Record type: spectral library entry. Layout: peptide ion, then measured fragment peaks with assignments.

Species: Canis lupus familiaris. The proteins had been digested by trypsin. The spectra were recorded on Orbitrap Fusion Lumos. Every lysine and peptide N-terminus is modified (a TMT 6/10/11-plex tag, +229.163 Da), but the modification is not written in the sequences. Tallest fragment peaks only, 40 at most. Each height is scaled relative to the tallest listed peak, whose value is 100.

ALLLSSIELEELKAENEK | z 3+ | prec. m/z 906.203
2698.61   11%
2559.49   18%
2190.23   18% (y15)
1660.94   10% (y10)
1427.83   13% (b11)
1289.79   27% (y7)
1272.74   15%
1244.72   27%
1209.21   15%
1180.68   12%
1176.70   12% (y6)
1171.68   10%
1169.74   13% (b9)
1056.65   25% (b8)
1039.58   20%
995.56   23% (y13++)
952.04   15% (y12++)
950.08   10%
927.61   12% (b7)
819.44   39% (y5)
814.53   23% (b6)
796.52   18% (b6-H2O)
748.41   12% (y4)
727.49   25% (b5)
709.92   15% (y8++)
675.42   13%
640.46   38% (b4)
619.36   34% (y3)
588.86   11% (y6++)
527.38   72% (b3)
505.32   13% (y2)
499.38   11% (a3)
414.29   85% (b2)
408.19   14%
376.28   37% (y1)
301.21   61% (b1)
273.21   18% (a1)
230.17   100% (whole tag)
173.15   16%
166.97   13%
Confidence: 99%

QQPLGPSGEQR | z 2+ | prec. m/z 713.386
1408.76   14%
1271.65   71%
1268.64   17%
1254.63   14%
1252.64   11%
1197.61   9%
1180.58   9%
1124.60   16%
1123.60   6% (b9)
1096.61   9%
1069.55   25%
1068.54   12% (y10)
1051.53   16%
1025.52   5%
941.49   100%
940.48   37% (y9)
923.46   6% (y9-NH3)
844.44   7%
753.45   20% (b5)
730.35   15% (y7)
696.42   23% (b4)
681.88   6%
668.43   11% (a4)
583.34   11% (b3)
526.00   5%
486.29   60% (b2)
458.29   30% (a2)
428.97   5%
428.18   5%
375.26   10%
358.23   79% (b1)
330.23   23% (a1)
303.18   45% (y2)
286.15   10% (y2-NH3)
268.14   6%
247.20   8%
230.17   52% (whole tag)
186.15   6%
175.12   15% (y1)
173.15   9%
Confidence: 99%

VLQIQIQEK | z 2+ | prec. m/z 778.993
1401.87   13%
1228.75   19% (y8)
1181.71   7% (b8)
1115.66   16% (y7)
1068.95   4%
1052.67   14% (b7)
987.60   19% (y6)
924.61   13% (b6)
874.52   25% (y5)
857.49   12% (y5-NH3)
856.51   5% (y5-H2O)
811.52   40% (b5)
783.53   6% (a5)
770.48   8% (precursor-NH3++)
746.46   21% (y4)
700.49   5%
683.47   26% (b4)
655.47   12% (a4)
633.38   28% (y3)
624.67   4%
616.35   5% (y3-NH3)
570.38   51% (b3)
542.38   7% (a3)
524.49   5%
505.32   19% (y2)
459.35   6%
442.32   32% (b2)
414.33   7% (a2)
376.28   48% (y1)
355.24   6% (int LQI)
329.24   54% (b1)
301.24   36% (a1)
242.15   11% (int LQ)
230.17   100% (whole tag)
186.15   5%
173.15   8%
147.99   12%
147.97   18%
147.97   6%
147.96   7%
Confidence: 99%

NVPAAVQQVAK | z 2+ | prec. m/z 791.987
1424.85   15%
1353.81   3%
1239.77   6% (y10)
1225.73   3%
1140.70   69% (y9)
1136.67   9% (b9)
1123.67   3% (y9-NH3)
1043.63   6% (y8)
1037.60   12% (b8)
983.57   6%
972.61   13% (y7)
911.53   3%
909.54   7% (b7)
901.57   10% (y6)
802.50   21% (y5)
785.47   7% (y5-NH3)
783.48   10% (precursor-NH3++)
781.48   14% (b6)
694.39   4%
682.41   23% (b5)
674.44   16% (y4)
654.41   5% (a5)
611.37   13% (b4)
595.32   8% (int PAAVQQ)
546.38   17% (y3)
467.26   6% (int PAAVQ)
447.31   32% (y2)
443.28   63% (b2)
415.29   49% (a2)
376.28   29% (y1)
344.21   100% (b1)
339.20   7% (int VPAA)
316.22   14% (a1)
311.21   4%
240.13   11% (int PAA)
230.17   50% (whole tag)
228.13   3% (int VQ)
176.16   7%
173.15   3%
169.10   4% (int PA)
Confidence: 99%

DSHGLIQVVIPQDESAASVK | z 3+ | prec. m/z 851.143
1717.92   4%
1455.75   4%
1359.73   4%
1292.76   4%
1260.67   34% (y10)
1178.68   10% (b9)
1079.61   41% (b8)
1067.36   4%
1035.56   8% (y8)
980.54   100% (b7)
952.54   12% (a7)
920.53   4% (y7)
869.51   10%
829.45   5%
824.48   15%
807.44   6%
791.49   9% (y6)
739.39   69% (b5)
735.43   4%
711.40   16% (a5)
704.45   8% (y5)
633.41   17% (y4)
626.31   47% (b4)
589.84   4% (b9++)
569.29   7% (b3)
562.38   18% (y3)
526.31   6%
475.34   12% (y2)
473.33   5%
470.19   7% (int PQDE)
421.45   3%
376.28   33% (y1)
346.40   3%
341.15   9% (int PQD)
285.15   4% (b3++)
248.18   3%
242.15   5% (int IQ)
230.17   23% (whole tag)
226.12   10% (int PQ)
175.12   4%
Confidence: 99%